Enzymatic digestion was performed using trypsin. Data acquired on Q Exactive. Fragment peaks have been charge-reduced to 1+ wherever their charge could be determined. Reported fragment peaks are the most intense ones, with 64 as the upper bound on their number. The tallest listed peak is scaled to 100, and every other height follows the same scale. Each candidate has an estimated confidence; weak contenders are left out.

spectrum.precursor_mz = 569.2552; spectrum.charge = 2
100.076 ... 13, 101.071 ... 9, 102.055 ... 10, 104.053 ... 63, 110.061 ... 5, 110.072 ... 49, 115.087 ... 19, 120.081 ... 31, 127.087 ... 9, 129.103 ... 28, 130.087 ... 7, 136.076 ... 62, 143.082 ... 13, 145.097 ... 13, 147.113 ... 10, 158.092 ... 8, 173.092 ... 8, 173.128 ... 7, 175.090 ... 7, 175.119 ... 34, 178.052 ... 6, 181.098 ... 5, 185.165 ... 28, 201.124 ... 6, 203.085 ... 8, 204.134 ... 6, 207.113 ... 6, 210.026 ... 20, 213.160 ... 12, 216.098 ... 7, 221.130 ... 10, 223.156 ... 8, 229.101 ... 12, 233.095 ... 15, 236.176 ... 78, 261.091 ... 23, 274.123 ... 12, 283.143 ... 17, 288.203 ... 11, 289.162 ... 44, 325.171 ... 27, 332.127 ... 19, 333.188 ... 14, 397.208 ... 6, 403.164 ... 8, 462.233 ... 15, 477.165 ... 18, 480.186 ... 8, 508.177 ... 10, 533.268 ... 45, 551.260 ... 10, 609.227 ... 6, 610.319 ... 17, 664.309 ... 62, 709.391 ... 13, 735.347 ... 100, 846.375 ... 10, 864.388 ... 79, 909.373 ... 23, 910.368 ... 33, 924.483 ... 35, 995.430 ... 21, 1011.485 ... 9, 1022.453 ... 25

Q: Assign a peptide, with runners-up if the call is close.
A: AAMEAMAESAR
Confidence: firm, 99%

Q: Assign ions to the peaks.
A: 175.119 y1; 333.188 y3; 462.233 y4; 533.268 y5; 664.309 y6; 735.347 y7; 864.388 y8; 995.430 y9; 143.082 b2; 274.123 b3; 403.164 b4; 158.092 y1-NH3; 846.375 y8-H2O; 115.087 a2; 332.127 int. AME; 102.055 Imm-E; 104.053 Imm-M

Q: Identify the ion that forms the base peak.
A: m/z 735.347 = y7; the last 7 residues (AMAESAR), charge 1+.